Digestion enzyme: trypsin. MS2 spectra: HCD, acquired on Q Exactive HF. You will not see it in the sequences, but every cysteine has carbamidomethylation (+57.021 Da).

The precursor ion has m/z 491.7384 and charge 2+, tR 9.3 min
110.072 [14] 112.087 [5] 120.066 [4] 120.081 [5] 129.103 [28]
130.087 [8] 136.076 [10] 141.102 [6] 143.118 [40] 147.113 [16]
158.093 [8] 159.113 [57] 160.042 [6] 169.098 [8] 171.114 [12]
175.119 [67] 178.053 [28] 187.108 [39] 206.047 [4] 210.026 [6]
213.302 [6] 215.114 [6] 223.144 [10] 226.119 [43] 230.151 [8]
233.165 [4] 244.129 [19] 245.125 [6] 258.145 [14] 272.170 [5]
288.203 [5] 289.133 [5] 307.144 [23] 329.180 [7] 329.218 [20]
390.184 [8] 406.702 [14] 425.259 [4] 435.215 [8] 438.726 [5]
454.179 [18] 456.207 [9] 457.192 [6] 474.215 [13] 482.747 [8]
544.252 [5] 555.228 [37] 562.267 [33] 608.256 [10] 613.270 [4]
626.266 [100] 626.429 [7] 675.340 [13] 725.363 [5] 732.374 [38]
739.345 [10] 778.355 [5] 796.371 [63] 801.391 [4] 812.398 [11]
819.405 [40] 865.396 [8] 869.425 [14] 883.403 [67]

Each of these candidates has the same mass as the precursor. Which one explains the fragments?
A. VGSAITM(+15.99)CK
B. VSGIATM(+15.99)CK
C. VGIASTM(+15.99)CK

Candidate B, VSGIATM(+15.99)CK.

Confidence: 99%
Marked peaks: 129.103 -> y1-H2O, 130.087 -> y1-NH3, 143.118 -> int(GI-CO), 147.113 -> y1, 159.113 -> a2, 169.098 -> b2-H2O, 171.114 -> int(GI), 187.108 -> b2, 226.119 -> b3-H2O, 244.129 -> b3, 258.145 -> int(SGI), 289.133 -> y2-H2O, 307.144 -> y2, 329.180 -> int(SGIA), 390.184 -> y3-CH4SO, 454.179 -> y3, 555.228 -> y4, 562.267 -> y5-CH4SO, 608.256 -> y5-H2O, 626.266 -> y5, 732.374 -> y7-CH4SO, 739.345 -> y6, 778.355 -> y7-H2O, 796.371 -> y7, 819.405 -> y8-CH4SO, 865.396 -> y8-H2O, 883.403 -> y8